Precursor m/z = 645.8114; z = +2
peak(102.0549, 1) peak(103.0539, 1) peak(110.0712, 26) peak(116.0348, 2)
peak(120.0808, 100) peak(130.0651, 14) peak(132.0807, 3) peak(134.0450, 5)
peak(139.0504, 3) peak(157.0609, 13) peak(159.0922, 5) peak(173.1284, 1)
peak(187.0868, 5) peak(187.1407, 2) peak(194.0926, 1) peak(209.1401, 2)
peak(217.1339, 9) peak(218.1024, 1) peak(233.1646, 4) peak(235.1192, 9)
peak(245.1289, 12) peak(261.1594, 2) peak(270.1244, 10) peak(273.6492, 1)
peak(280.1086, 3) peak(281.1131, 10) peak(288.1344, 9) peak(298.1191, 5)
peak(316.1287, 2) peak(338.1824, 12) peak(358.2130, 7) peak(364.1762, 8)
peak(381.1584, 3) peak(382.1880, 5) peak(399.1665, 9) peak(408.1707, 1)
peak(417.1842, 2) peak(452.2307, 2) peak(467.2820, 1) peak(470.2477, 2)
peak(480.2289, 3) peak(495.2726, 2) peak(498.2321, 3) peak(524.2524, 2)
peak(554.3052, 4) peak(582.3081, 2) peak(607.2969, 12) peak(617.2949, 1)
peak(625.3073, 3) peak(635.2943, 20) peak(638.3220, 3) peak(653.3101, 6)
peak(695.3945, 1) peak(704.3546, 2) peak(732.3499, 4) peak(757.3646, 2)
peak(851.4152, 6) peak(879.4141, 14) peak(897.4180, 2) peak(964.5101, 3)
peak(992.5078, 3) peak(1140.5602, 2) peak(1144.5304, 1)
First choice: EWTVHPFLFD
Certainty: secure
Other candidates: nothing close
Modifications: none; Formula: C64H83N13O16; Monoisotopic mass: 1289.6081 Da; Error: +0.1 ppm; Cleavages seen: 6 of 9; Neutral mass: 1289.608 Da
Marked peaks: 102.0549 -> a(1); 110.0712 -> H immonium; 116.0348 -> y(1)-H2O; 120.0808 -> F immonium; 134.0450 -> y(1); 159.0922 -> W immonium; 217.1339 -> int(PF-CO); 233.1646 -> int(FL-CO); 235.1192 -> int(HP); 245.1289 -> int(PF); 261.1594 -> int(FL); 281.1131 -> y(2); 288.1344 -> a(2); 298.1191 -> b(2)-H2O; 316.1287 -> b(2); 338.1824 -> int(TVH); 358.2130 -> int(PFL); 382.1880 -> int(HPF); 399.1665 -> b(3)-H2O; 417.1842 -> b(3); 495.2726 -> int(HPFL); 498.2321 -> b(4)-H2O; 625.3073 -> a(5); 635.2943 -> b(5)-H2O; 638.3220 -> y(5); 653.3101 -> b(5); 732.3499 -> b(6)-H2O; 757.3646 -> y(6)-H2O; 879.4141 -> b(7)-H2O; 897.4180 -> b(7); 992.5078 -> b(8)-H2O

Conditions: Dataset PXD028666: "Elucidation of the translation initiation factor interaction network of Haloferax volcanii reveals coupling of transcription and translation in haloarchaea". The biological material was derived from Haloferax volcanii. Sample details: material: cytoplasmic extract, nickel affinity eluate; extract: His6-tag co-affinity isolation, tryptic digest. Digested with trypsin. Instrument: LTQ Orbitrap Velos; fragmentation: HCD.